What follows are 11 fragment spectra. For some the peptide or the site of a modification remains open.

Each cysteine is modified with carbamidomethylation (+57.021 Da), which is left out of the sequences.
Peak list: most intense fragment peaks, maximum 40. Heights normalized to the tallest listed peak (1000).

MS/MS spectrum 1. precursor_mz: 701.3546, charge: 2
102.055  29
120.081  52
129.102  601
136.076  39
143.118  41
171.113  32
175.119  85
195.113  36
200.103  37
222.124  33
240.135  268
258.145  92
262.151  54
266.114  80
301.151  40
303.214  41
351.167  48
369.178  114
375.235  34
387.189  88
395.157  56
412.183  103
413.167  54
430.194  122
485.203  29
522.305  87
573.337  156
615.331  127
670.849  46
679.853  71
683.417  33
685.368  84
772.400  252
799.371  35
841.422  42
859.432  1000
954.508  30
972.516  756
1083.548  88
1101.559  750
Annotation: {"175.12": "y1 +R", "262.15": "y2 +S", "375.24": "y3 +I", "522.31": "y4 +F", "685.37": "y5 +Y", "772.40": "y6 +S", "859.43": "y7 +S", "972.52": "y8 +I", "1101.56": "y9 +E", "615.33": "y10++ +K", "841.42": "y7-H2O", "954.51": "y8-H2O", "1083.55": "y9-H2O", "240.14": "internal-KE-H2O", "258.15": "internal-KE", "485.20": "internal-SSYF", "102.06": "imm E", "120.08": "imm F", "136.08": "imm Y"}
Assignment: (ac)-EKEISSYFISR as its M+1 isotope (prob. 90%)
Modified residues: acetylation on the N-terminus
Calculated monoisotopic mass: 1399.6983 Da

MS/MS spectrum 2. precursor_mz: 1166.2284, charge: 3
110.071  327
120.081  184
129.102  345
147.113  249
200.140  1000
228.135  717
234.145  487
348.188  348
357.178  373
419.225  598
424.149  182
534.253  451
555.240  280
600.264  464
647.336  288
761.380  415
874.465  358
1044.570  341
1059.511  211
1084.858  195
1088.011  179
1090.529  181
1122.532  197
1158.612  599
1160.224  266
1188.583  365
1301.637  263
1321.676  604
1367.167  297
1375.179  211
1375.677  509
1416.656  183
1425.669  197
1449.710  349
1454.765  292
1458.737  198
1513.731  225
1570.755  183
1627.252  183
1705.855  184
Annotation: {"147.11": "y1 +K", "234.15": "y2 +S", "348.19": "y3 +N", "419.23": "y4 +A", "534.25": "y5 +D", "647.34": "y6 +L", "761.38": "y7 +N", "874.47": "y8 +L", "1044.57": "y10 +GL", "1158.61": "y11 +N", "1321.68": "y12 +Y", "1458.74": "y13 +H", "1059.51": "y19++", "1301.64": "y23++", "1375.18": "y24++ +F", "228.14": "b2 +NL", "357.18": "b3 +E", "600.26": "b5 +NE", "1088.01": "b18++", "129.10": "y1-H2O", "1416.66": "b24-NH3++", "200.14": "a2", "1160.22": "prec-NH3+++", "110.07": "imm H", "120.08": "imm F", "1375.68": "y24++ 13C"}
Assignment: NLENEFFNLKESLEESNHYNGLLNLDANSK as its M+1 isotope (prob. 75%); or NLENEFFN(deam)LKESLEESNHYNGLLNLDANSK (prob. 10%); or something unlisted (prob. 15%)

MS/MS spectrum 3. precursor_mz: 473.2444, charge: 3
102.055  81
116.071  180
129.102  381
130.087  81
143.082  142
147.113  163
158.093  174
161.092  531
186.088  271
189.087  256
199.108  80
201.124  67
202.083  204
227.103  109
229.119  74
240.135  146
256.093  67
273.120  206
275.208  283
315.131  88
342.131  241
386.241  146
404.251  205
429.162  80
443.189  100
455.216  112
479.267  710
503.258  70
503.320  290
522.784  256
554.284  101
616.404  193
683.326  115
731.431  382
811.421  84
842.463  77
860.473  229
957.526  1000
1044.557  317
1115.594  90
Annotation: {"147.11": "y1 +K", "275.21": "y2 +K", "404.25": "y3 +E", "731.43": "y6 +VVE", "860.47": "y7 +E", "129.10": "y1-H2O", "130.09": "y1-NH3", "386.24": "y3-H2O", "842.46": "y7-H2O", "102.06": "imm E"}
Assignment: (ac)-EEEKEVVEEKK (prob. 85%); or something unlisted (prob. 15%)
Modified residues: acetylation on the N-terminus
Calculated monoisotopic mass: 1416.6984 Da

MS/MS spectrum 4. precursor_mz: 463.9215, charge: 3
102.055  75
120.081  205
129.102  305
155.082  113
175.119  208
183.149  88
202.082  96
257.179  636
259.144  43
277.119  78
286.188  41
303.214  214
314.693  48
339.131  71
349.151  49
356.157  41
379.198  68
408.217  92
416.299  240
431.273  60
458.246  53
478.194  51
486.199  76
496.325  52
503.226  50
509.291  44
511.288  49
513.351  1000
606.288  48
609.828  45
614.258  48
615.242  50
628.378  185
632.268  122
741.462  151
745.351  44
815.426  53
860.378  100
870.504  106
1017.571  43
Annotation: none made
Assignment: unassigned

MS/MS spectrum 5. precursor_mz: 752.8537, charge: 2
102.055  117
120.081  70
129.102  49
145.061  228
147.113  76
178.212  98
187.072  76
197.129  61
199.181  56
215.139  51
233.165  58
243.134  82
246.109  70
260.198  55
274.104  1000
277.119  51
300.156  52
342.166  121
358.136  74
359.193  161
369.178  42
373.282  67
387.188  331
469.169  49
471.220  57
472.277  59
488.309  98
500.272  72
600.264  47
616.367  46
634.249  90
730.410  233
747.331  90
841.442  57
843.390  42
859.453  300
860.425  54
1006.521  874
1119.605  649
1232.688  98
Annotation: none made
Assignment: none found

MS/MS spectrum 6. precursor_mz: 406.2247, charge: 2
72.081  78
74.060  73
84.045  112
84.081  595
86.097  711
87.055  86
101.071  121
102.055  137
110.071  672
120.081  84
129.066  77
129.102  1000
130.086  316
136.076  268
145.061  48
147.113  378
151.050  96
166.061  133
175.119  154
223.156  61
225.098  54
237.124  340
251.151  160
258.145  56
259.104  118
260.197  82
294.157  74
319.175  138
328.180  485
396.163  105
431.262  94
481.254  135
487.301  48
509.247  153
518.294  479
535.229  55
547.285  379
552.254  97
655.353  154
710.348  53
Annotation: {"147.11": "y1 +K", "260.20": "y2 +I", "431.26": "y4 +GN", "518.29": "y5 +S", "655.35": "y6 +H", "328.18": "y6++", "129.10": "y1-H2O", "130.09": "y1-NH3", "319.18": "y6-H2O++", "145.06": "internal-SG", "225.10": "internal-HS", "259.10": "internal-SGN", "396.16": "internal-HSGN", "84.08": "imm K-NH3", "86.10": "imm L/I", "87.06": "imm N", "110.07": "imm H"}
Assignment: (ac)-IHSGNIK as its M+1 isotope (prob. 90%)
Modified residues: acetylation on the N-terminus
Calculated monoisotopic mass: 809.4396 Da

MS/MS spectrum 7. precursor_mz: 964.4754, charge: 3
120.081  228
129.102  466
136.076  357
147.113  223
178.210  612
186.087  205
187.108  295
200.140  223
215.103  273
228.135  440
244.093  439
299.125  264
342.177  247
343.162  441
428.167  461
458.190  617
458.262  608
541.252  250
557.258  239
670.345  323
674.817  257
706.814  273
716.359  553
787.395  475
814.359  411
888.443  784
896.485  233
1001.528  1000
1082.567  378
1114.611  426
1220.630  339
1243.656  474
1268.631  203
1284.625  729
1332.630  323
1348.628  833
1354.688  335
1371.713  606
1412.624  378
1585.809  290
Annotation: none made
Assignment: unknown

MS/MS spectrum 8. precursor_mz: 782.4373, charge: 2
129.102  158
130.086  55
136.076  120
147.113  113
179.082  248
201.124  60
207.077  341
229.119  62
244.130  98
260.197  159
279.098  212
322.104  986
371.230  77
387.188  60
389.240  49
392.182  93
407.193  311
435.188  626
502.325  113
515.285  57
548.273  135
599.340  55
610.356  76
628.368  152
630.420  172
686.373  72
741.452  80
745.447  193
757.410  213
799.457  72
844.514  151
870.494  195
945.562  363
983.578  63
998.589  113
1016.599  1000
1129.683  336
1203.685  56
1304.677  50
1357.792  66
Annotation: {"147.11": "y1 +K", "260.20": "y2 +L", "389.24": "y3 +E", "502.33": "y4 +L", "630.42": "y5 +K", "745.45": "y6 +D", "844.51": "y7 +V", "945.56": "y8 +T", "1016.60": "y9 +A", "1129.68": "y10 +I", "1357.79": "y12 +DL", "129.10": "y1-H2O", "130.09": "y1-NH3", "371.23": "y3-H2O", "998.59": "y9-H2O", "201.12": "internal-TV", "229.12": "internal-DL", "244.13": "internal-DK", "387.19": "internal-ATVD", "136.08": "imm Y"}
Assignment: (ac)-YDLIATVDKLELK as its M+1 isotope (prob. 99%)
Modified residues: acetylation on the N-terminus
Calculated monoisotopic mass: 1561.8603 Da

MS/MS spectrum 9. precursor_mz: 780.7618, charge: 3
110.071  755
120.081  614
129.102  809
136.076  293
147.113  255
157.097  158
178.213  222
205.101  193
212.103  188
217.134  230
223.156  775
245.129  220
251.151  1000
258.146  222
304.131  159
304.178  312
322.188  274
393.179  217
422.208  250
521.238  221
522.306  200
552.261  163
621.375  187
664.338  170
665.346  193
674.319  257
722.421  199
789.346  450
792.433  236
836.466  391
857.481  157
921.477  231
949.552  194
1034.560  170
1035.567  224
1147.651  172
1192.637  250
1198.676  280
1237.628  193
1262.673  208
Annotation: {"147.11": "y1 +K", "422.21": "y3 +M(ox)Q", "664.34": "y5 +LE", "792.43": "y6 +K", "921.48": "y7 +E", "1034.56": "y8 +L", "1147.65": "y9 +L", "1262.67": "y10 +D", "251.15": "b2 +HL", "322.19": "b3 +A", "522.31": "b5 +LS", "621.38": "b6 +V", "722.42": "b7 +T", "836.47": "b8 +N", "949.55": "b9 +L", "1192.64": "b11 +QD", "129.10": "y1-H2O", "258.15": "y2-NH3", "857.48": "y7-CH4SO", "1198.68": "y10-CH4SO", "304.18": "b3-H2O", "223.16": "a2", "110.07": "imm H", "665.35": "y5 13C", "1035.57": "y8 13C"}
Assignment: HLALSVTNLQDLLEKLEM(ox)QK as its M+1 isotope (prob. 99%)
Modified residues: oxidation on M18
Calculated monoisotopic mass: 2338.2566 Da

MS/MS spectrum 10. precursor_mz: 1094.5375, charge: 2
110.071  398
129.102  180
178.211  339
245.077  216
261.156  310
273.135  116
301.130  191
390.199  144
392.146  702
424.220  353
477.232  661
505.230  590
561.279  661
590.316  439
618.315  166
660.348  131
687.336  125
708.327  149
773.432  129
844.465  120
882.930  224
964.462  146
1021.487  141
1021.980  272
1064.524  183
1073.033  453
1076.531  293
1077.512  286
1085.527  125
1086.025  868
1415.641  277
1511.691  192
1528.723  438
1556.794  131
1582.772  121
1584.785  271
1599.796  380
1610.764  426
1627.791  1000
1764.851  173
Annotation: none made
Assignment: no peptide assigned

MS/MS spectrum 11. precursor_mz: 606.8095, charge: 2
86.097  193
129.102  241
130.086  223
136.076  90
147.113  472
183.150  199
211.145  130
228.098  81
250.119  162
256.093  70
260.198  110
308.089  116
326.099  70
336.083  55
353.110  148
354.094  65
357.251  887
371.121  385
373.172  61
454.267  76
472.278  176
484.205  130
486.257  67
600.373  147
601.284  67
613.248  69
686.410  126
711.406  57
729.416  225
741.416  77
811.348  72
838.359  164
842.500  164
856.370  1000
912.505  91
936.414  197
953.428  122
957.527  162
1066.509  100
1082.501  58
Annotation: none made
Assignment: none found

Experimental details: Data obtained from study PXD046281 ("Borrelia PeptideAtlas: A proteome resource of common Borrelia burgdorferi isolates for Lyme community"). The sample was taken from Borreliella burgdorferi. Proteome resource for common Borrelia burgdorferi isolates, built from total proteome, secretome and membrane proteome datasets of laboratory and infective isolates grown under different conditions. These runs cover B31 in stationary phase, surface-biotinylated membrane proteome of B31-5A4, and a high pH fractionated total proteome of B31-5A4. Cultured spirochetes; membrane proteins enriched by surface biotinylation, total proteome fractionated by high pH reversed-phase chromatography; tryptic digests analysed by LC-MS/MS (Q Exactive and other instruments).